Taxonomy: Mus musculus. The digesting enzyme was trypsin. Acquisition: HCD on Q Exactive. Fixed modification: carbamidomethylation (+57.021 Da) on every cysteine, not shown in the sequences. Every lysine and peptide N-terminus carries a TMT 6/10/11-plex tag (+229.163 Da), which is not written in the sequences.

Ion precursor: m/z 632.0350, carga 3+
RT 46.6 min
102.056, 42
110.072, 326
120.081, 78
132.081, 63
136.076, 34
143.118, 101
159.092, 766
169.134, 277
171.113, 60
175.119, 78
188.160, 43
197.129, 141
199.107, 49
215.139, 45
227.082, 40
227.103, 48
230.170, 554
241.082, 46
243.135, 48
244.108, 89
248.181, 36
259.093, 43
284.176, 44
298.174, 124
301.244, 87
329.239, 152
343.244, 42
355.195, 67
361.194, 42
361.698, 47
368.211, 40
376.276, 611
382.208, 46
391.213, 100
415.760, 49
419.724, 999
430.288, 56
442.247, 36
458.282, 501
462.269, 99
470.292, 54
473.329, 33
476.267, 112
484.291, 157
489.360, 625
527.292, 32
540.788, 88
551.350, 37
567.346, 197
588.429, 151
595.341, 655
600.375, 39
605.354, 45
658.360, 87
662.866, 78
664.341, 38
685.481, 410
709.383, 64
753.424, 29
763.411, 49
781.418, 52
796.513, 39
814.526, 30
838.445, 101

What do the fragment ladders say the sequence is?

Neutral mass 1893.083 Da (precursor m/z 632.0350, 3+).

y fragments, read from the C-terminus, starting with one water and one proton (19.018):
y1 376.276: +357.258 = K(+229.16)
y2 489.360: +113.084 = L/I
y3 588.429: +99.069 = V
y4 685.481: +97.052 = P
y5 814.526: +129.045 = E
The whole peptide (MH+) lies 1079.56 above the last y ion, matching an open gap

b series, read from the N-terminus, beginning at a proton (1.007):
b1 329.239: +328.232 = V with the terminal +229.16
b2 458.282: +129.043 = E
b3 595.341: +137.059 = H
b4 781.418: +186.077 = W
b5 838.445: +57.027 = G

Between the cleavages of b 838.445 and y 814.526, by the precursor mass: 242.13 = a mass that would fit E + L/I

What the steps support is VEHWG<242.13>EPVLK; they leave the rest open. L stands for leucine or isoleucine, which have the same mass.

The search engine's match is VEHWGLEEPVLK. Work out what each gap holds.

242.13 = LE (calculated 242.127)
Whole peptide: calculated 1893.077 Da, measured 1893.083.

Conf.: firm
Labelled peaks: Imm-E = 102.056, Imm-H = 110.072, GL-28 internal = 143.118, Imm-W = 159.092, PV-28 internal = 169.134, GL internal = 171.113, PV internal = 197.129, EP-28 internal = 199.107, LE-28 internal = 215.139, EP internal = 227.103, cleaved tag = 230.170, EE-18 internal = 241.082, LE internal = 243.135, WG internal = 244.108, EE internal = 259.093, b3(2+) = 298.174, a1 = 301.244, b1 = 329.239, y4(2+) = 343.244, y1 = 376.276, b4-18(2+) = 382.208, b4(2+) = 391.213, b5(2+) = 419.724, a2 = 430.288, b2 = 458.282, b6(2+) = 476.267, y2 = 489.360, b7(2+) = 540.788, a3 = 567.346, y3 = 588.429, b3 = 595.341, y4 = 685.481, a4 = 753.424, b4-18 = 763.411, b4 = 781.418, y5-18 = 796.513, y5 = 814.526, b5 = 838.445